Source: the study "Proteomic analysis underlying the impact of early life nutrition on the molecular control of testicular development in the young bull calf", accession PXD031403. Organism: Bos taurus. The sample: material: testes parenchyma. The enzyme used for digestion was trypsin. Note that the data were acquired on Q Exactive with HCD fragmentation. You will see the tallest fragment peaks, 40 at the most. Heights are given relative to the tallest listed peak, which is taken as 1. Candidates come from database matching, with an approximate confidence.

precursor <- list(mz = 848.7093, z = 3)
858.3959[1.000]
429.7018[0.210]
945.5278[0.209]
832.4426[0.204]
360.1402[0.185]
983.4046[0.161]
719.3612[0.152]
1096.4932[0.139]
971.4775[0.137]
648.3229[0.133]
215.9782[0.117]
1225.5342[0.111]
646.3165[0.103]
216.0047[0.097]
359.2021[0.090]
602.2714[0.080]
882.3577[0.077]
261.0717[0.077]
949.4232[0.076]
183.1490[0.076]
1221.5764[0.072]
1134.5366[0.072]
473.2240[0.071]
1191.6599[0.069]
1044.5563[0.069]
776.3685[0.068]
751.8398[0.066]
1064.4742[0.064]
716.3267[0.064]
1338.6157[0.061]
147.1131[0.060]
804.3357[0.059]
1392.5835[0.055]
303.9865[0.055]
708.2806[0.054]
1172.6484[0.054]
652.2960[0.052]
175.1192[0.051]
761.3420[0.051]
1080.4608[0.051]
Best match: NGNYC[Carbamidomethyl]VLQMDQSYIPDENEVR [99%]
Elemental formula: C106H162N30O39S2
Calculated monoisotopic mass: 2543.1057 Da
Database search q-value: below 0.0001
From protein: Bifunctional purine biosynthesis protein ATIC (ATIC, Q0VCK0)
Observed mass: 2543.106 Da
Order not shown by the fragments: N1-V6, L7-Q8, D10-Q11, E17-V20
Peak identities: 175.1192 [y1] | 646.3165 [y5] | 761.3420 [y6] | 858.3959 [y7] | 429.7018 [y7^2] | 971.4775 [y8] | 1134.5366 [y9] | 1221.5764 [y10] | 708.2806 [b6] | 949.4232 [b8] | 1080.4608 [b9] | 804.3357 [b7-17]